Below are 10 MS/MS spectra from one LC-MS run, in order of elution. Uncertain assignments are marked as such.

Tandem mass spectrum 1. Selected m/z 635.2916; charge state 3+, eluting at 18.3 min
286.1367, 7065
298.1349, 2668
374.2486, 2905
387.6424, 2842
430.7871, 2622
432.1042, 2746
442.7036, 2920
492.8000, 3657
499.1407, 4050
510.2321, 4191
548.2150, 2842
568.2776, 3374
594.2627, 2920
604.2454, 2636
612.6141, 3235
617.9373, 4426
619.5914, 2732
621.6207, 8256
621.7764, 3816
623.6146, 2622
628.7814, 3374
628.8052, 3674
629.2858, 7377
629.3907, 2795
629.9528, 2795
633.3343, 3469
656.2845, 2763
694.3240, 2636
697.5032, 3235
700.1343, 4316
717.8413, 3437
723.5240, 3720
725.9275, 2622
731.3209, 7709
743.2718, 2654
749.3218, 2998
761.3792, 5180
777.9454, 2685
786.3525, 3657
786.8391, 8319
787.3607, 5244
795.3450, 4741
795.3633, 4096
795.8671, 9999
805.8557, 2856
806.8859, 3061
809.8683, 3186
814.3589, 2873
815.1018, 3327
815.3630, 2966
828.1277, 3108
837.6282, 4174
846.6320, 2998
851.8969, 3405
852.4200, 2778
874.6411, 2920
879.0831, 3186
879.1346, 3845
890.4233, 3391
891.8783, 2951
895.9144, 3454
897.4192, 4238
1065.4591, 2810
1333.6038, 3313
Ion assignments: 374.2486 y_3, 761.3792 y_6, 890.4233 y_7, 510.2321 y_8++, 731.3209 y_11++, 795.3633 y_12++, 851.8969 y_13++, 629.2858 b_5, 786.3525 y_12-H2O++, 786.8391 y_12-NH3++, 298.1349 b_3-NH3
Possible sequences:
1) NSLQE[+57.0215]QQEEEEEARK, 65%
2) NSLQEQQE[+57.0215]EEEEARK, 5%
3) another sequence or form, 30%
The fragments leave the site open.

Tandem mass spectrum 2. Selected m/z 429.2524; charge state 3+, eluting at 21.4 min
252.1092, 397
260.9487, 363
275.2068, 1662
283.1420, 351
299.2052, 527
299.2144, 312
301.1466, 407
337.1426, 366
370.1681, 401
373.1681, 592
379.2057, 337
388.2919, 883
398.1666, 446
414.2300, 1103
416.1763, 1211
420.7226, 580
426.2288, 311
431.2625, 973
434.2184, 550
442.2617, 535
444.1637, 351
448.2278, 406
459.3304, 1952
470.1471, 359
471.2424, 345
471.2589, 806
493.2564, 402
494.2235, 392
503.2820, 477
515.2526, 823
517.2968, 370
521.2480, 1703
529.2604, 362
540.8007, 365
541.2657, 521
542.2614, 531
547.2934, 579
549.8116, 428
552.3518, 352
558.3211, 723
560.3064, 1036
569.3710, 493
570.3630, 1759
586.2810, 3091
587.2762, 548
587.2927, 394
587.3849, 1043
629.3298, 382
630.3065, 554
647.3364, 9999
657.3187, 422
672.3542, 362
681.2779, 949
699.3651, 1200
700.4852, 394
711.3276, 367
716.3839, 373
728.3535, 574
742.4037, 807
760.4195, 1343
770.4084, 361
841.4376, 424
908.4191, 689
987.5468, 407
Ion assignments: 275.2068 y_2, 388.2919 y_3, 459.3304 y_4, 587.3849 y_5, 987.5468 y_9, 558.3211 y_10++, 299.2052 b_2, 471.2589 b_4, 586.2810 b_5, 699.3651 b_6, 570.3630 y_5-NH3, 549.8116 y_10-NH3++, 416.1763 internal-KGDD
Possible sequences:
1) [+57.0215]-LKGDDLQAIKK, 85%
2) another sequence or form, 15%
Modified residues: carbamidomethylation on the N-terminus | Theoretical neutral mass: 1284.7402 Da | Precursor mass error: -3.7 ppm

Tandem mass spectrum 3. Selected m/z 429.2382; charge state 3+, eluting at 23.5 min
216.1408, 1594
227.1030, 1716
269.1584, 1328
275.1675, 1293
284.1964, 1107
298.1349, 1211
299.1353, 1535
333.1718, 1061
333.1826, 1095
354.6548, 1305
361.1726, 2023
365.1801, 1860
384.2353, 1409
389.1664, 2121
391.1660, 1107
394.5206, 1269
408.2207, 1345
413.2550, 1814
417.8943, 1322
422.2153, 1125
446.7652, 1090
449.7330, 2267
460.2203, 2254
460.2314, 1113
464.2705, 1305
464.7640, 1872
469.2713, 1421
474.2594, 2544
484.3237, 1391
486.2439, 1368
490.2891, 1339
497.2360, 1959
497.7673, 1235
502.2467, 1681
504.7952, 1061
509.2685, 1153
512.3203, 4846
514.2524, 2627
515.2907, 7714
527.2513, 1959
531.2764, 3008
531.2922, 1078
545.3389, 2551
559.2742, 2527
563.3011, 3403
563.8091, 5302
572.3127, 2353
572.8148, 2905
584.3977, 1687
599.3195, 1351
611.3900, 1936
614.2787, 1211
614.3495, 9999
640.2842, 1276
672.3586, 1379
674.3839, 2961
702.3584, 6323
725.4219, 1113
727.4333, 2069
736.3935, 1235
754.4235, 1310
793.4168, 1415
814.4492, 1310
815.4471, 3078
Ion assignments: 275.1675 y_2, 614.3495 y_5, 727.4333 y_6, 422.2153 b_3, 559.2742 b_4, 672.3586 b_5, 449.7330 b_7++, 497.7673 b_8-NH3++, 531.2764 a_4
Possible sequences:
1) [+57.0215]-IHNHLPEIQK, 20%
2) IH[+57.0215]NHLPEIQK, 15%
3) another sequence or form, 65%
The fragments leave the site open.

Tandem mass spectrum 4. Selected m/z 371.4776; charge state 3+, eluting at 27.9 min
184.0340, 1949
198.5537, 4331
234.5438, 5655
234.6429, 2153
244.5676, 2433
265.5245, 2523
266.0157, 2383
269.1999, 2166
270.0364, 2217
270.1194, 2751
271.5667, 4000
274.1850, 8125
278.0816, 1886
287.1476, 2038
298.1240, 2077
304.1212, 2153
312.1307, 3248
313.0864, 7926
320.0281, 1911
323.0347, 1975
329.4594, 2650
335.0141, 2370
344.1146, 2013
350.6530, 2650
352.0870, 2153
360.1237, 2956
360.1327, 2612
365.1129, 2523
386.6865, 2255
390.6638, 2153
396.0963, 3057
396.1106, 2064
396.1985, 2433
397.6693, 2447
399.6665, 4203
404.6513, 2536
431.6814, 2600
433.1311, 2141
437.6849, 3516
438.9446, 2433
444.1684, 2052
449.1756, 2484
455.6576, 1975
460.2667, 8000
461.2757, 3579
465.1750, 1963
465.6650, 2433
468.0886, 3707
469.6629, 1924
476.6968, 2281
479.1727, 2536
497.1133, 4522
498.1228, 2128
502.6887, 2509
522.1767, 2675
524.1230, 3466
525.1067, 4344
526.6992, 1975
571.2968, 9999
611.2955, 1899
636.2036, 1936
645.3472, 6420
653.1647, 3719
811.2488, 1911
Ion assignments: 274.1850 y_2, 460.2667 y_3, 645.3472 y_5, 399.6665 y_6++, 476.6968 y_8++, 468.0886 b_4, 525.1067 b_5, 653.1647 b_6, 571.2968 y_4-NH3, 390.6638 y_6-H2O++, 497.1133 a_5
Possible sequences:
1) C[+57.0215]GPDGQWVR plus a calcium ion in place of two protons (+37.947 Da), site not determined, 90%

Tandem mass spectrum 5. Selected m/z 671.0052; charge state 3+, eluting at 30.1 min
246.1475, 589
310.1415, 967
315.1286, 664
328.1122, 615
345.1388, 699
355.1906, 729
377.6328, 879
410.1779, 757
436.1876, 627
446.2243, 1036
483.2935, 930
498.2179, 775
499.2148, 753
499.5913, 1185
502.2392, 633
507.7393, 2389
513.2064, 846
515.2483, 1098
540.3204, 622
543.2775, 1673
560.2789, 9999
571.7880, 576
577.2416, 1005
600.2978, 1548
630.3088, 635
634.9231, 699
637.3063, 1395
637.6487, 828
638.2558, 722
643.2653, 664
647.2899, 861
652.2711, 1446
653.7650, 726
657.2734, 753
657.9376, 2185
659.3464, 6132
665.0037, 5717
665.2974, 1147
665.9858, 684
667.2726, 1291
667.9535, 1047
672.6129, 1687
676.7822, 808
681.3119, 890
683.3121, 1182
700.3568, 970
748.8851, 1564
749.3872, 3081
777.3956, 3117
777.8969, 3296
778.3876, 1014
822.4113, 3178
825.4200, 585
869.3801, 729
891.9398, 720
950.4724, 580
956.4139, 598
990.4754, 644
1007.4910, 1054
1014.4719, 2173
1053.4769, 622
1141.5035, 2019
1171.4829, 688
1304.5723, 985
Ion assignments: 446.2243 y_4, 543.2775 y_5, 630.3088 y_6, 1014.4719 y_10, 507.7393 y_10++, 571.7880 y_11++, 600.2978 y_12++, 700.3568 y_14++, 748.8851 y_15++, 777.3956 y_16++, 345.1388 b_3, 515.2483 b_5, 825.4200 y_17-NH3++, 328.1122 b_3-NH3, 498.2179 b_5-NH3, 665.0037 parent-H2O+++, 310.1415 internal-PPD, 483.2935 internal-PSLGK, 777.8969 y_16++ iso1
Possible sequences:
1) QTDLGPSLGKPGETSPPDSK, 99%
Modified residues: none | Theoretical neutral mass: 2009.9906 Da | Precursor mass error: +1.6 ppm | Termini: one end was not made by the enzyme

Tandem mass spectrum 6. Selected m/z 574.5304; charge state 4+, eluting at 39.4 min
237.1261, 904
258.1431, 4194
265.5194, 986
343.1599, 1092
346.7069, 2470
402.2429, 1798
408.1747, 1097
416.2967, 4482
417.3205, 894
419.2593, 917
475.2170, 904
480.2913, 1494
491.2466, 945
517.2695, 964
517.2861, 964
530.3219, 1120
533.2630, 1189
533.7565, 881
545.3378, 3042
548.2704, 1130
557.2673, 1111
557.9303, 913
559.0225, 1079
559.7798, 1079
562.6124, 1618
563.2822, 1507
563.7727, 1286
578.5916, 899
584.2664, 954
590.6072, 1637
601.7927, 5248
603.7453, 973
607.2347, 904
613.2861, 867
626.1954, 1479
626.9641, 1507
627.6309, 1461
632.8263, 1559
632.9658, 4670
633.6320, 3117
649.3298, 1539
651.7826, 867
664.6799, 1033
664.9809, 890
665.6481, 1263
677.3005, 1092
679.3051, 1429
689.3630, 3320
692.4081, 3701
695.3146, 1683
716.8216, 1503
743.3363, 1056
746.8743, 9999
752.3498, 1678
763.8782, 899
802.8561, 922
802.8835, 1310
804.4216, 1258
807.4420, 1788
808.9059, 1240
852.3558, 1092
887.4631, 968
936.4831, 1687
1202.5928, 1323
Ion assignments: 416.2967 y_3, 545.3378 y_4, 692.4081 y_5, 346.7069 y_5++, 807.4420 y_6, 936.4831 y_7, 533.2630 y_8++, 1202.5928 y_9, 601.7927 y_9++, 632.9658 y_16+++, 584.2664 b_15+++, 664.9809 b_17+++, 743.3363 y_12-NH3++, 258.1431 a_2
Possible sequences:
1) [+57.0215]-DLIHTGVANDHEEDFELRK, 55%
2) DLIH[+57.0215]TGVANDHEEDFELRK, 5%
3) another sequence or form, 40%
The fragments leave the site open.

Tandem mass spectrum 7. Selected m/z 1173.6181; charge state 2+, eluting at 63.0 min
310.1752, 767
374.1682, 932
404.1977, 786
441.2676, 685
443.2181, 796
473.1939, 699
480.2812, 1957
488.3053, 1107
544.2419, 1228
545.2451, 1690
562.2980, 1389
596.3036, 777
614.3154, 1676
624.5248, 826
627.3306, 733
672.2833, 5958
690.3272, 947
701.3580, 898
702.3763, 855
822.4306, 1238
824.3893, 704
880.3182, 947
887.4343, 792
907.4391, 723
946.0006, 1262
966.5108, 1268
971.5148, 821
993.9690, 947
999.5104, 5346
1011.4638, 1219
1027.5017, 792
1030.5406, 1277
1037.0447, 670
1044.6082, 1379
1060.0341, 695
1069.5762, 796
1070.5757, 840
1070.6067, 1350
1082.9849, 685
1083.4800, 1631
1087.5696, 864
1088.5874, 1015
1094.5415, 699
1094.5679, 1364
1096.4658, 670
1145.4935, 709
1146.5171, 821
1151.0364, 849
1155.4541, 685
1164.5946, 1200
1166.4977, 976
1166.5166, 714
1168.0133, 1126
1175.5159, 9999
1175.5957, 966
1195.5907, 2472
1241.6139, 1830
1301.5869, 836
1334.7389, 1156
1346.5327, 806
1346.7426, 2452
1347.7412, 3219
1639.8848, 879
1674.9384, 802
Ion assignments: 310.1752 y_2, 480.2812 y_4, 822.4306 y_7, 1346.7426 y_13, 614.3154 b_6, 701.3580 b_7, 999.5104 b_10, 596.3036 b_6-H2O, 971.5148 a_10, 1164.5946 parent-NH3++, 1347.7412 y_13 iso1
Possible sequences:
1) DVLQSASGQLPATAALNEVGIYK via the M+1 peak, 40%
2) another sequence or form, 60%

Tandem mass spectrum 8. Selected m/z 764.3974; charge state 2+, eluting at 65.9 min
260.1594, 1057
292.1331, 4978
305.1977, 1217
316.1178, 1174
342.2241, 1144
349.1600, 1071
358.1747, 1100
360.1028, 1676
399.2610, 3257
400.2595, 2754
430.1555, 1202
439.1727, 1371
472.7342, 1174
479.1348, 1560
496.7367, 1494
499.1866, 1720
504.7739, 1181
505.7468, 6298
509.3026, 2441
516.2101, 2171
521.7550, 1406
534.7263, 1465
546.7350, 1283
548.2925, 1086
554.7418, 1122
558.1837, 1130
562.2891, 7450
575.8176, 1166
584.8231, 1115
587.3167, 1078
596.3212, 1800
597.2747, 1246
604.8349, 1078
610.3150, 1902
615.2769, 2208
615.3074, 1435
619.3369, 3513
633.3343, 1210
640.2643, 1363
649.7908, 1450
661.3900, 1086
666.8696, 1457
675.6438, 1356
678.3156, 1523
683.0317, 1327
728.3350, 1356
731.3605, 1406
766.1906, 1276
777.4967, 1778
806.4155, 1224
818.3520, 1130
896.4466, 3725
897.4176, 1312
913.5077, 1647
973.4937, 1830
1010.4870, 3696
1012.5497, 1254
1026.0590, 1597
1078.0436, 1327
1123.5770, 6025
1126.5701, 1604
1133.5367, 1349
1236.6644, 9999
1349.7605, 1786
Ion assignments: 292.1331 y_2, 913.5077 y_8, 360.1028 b_3, 516.2101 b_4, 615.2769 b_5, 896.4466 b_8, 1010.4870 b_9, 505.7468 b_9++, 1123.5770 b_10, 562.2891 b_10++, 1236.6644 b_11, 1349.7605 b_12, 615.3074 y_5-NH3, 499.1866 b_4-NH3, 597.2747 b_5-H2O, 496.7367 b_9-H2O++, 610.3150 b_11-NH3++, 666.8696 b_12-NH3++
Possible sequences:
1) DDERVPALNLLIC[+57.0215], 99%
Modified residues: carbamidomethylation on C13 | Theoretical neutral mass: 1526.7763 Da | Precursor mass error: +2.6 ppm | Termini: one end was not made by the enzyme

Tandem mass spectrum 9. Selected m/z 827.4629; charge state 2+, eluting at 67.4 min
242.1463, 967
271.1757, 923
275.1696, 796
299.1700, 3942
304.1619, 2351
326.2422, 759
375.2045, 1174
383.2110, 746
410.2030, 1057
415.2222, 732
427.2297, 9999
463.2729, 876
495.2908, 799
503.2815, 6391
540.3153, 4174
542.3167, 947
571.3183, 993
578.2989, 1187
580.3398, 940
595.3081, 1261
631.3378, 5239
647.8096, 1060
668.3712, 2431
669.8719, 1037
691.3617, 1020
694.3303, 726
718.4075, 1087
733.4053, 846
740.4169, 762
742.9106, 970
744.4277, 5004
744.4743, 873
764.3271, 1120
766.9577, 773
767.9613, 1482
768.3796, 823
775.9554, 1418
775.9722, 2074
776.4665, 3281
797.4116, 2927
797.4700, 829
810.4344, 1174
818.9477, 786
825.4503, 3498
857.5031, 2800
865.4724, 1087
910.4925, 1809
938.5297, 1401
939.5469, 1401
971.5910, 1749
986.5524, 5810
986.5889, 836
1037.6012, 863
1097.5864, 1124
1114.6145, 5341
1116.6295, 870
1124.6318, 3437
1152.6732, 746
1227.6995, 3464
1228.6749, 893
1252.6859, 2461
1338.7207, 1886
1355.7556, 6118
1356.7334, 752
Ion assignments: 275.1696 y_2, 503.2815 y_4, 631.3378 y_5, 744.4277 y_6, 857.5031 y_7, 986.5524 y_8, 1114.6145 y_9, 1227.6995 y_10, 1355.7556 y_11, 299.1700 b_2, 427.2297 b_3, 540.3153 b_4, 668.3712 b_5, 797.4116 b_6, 910.4925 b_7, 1097.5864 y_9-NH3, 1338.7207 y_11-NH3, 669.8719 y_11-NH3++, 733.4053 y_12-H2O++, 410.2030 b_3-NH3, 271.1757 a_2, 818.9477 parent-NH3++
Possible sequences:
1) [+57.0215]-IQQLQEILQDLQK, 75%
2) another sequence or form, 25%

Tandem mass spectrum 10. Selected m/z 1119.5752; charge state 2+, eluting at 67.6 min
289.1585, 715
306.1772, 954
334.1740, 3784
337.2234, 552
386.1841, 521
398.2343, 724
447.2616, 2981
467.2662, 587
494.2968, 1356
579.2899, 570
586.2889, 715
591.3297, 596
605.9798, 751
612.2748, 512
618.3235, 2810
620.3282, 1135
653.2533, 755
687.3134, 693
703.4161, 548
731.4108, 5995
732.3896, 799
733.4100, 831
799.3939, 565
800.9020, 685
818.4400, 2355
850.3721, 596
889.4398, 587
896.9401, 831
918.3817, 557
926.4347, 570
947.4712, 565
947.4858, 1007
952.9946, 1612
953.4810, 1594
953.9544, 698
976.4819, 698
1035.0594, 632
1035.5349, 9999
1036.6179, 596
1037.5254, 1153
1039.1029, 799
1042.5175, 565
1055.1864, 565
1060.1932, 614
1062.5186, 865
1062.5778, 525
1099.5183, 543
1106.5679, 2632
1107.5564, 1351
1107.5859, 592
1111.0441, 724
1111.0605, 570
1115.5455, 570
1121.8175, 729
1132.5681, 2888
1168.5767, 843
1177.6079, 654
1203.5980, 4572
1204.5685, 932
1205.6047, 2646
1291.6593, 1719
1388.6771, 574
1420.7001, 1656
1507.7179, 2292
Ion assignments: 494.2968 y_4, 1035.5349 y_9, 1106.5679 y_10, 1177.6079 y_11, 1291.6593 y_12, 1420.7001 y_13, 1507.7179 y_14, 952.9946 y_18++, 334.1740 b_2, 447.2616 b_3, 618.3235 b_5, 731.4108 b_6, 818.4400 b_7, 947.4858 b_8, 1132.5681 b_10, 1203.5980 b_11, 1115.5455 b_10-NH3, 306.1772 a_2, 703.4161 a_6, 1111.0605 parent-NH3++
Possible sequences:
1) [+57.0215]-LYIGNLSENAAPSDLESIFK, 75%
2) another sequence or form, 25%

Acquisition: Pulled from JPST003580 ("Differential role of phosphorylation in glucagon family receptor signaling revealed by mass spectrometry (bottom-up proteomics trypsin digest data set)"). Material from Homo sapiens was analysed. Experimental condition: strain: FreeStyle 293-F; material: cells; treatment: vehicle (DMSO); time: 10 min. Peptides were generated by digestion with trypsin.